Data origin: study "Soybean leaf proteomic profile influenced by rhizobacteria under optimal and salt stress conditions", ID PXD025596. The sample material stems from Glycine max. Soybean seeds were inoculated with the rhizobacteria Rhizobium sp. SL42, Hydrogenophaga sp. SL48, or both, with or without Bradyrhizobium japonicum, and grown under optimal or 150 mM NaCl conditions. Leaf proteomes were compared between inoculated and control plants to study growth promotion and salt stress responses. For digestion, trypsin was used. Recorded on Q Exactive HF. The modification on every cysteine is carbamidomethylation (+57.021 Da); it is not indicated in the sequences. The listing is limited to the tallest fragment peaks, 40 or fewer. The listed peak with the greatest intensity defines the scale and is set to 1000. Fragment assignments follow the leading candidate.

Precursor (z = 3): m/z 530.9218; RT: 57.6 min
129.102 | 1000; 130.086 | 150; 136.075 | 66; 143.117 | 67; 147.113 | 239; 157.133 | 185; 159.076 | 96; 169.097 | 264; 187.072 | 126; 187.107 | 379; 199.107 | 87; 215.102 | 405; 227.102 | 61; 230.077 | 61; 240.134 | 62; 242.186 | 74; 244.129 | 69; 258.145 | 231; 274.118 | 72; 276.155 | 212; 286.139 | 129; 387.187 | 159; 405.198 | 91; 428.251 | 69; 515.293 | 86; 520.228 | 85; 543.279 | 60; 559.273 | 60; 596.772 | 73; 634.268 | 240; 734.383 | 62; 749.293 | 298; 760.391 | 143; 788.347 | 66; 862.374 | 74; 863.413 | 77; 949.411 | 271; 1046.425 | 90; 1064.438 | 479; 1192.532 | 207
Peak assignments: {"129.10": "y1-18", "130.09": "y1-17", "147.11": "y1", "159.08": "internal-DA-28", "187.07": "internal-DA", "187.11": "a2", "215.10": "b2", "230.08": "internal-DN", "242.19": "internal-IK", "244.13": "internal-KD", "258.15": "a3", "276.16": "y2", "286.14": "b3", "387.19": "y3-18", "405.20": "y3", "428.25": "internal-DAIK", "520.23": "y4", "596.77": "y10^2", "634.27": "y5", "749.29": "y6", "862.37": "y7", "949.41": "y8", "1046.43": "y9-18", "1064.44": "y9", "1192.53": "y10"}
Putative peptide: VDAIKDSLDNDEEK [confident]
Chemical formula: C65H107N17O29
Monoisotopic mass: 1589.7421 Da
Error: +0.9 ppm
Intensity explained: 79%
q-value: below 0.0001
Taxon: Glycine max
Stretches of unproven order: V1-D2